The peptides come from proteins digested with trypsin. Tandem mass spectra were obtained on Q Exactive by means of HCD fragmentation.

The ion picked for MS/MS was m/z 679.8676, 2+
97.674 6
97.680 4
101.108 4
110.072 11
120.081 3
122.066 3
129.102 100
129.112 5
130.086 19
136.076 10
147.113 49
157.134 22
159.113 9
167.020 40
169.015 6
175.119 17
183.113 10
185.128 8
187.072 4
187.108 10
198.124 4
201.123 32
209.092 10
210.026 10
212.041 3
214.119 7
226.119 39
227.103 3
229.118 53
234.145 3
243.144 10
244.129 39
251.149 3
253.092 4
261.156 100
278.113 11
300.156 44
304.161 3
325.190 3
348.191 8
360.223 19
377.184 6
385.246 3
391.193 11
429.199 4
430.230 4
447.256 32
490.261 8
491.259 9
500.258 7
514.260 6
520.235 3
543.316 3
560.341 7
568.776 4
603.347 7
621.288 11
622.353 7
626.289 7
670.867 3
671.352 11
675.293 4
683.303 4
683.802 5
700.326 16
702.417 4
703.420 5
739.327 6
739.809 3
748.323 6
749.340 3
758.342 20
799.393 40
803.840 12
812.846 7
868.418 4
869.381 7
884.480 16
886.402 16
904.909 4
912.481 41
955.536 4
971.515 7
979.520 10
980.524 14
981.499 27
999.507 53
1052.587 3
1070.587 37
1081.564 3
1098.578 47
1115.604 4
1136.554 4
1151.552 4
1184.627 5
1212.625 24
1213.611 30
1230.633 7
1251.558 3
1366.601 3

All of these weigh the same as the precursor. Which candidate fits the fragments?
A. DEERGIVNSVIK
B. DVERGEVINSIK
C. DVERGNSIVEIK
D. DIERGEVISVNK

D, peptide DIERGEVISVNK. b and y ions matched in the spectrum: 6 for A, 3 for B, 4 for C and 15 for D.

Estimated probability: 0.99
Annotated peaks: y2 261.156; y1-H2O 129.102; b9 999.507; b2 229.118; y1 147.113; b10 1098.578; b8 912.481; b7 799.393; y2-NH3 244.129; a10 1070.587; y4 447.256; a2 201.123; b9-H2O 981.499; b11 1212.625; y1-NH3 130.086; y3 360.223; b6 700.326; a8 884.480; b7-H2O++ 391.193; p-NH3++ 671.352; internal SV 187.108; y2-H2O 243.144; internal SV-CO 159.113; b9-H2O++ 491.259; internal VN 214.119; b9++ 500.258; a9 971.515; y11++ 622.353; y5 560.341; b4 514.260; immonium R 129.112; a11 1184.627; immonium K 101.108; y4-NH3 430.230; b6-NH3 683.303; internal GE 187.072; y5-NH3 543.316; p-H2O++ 670.867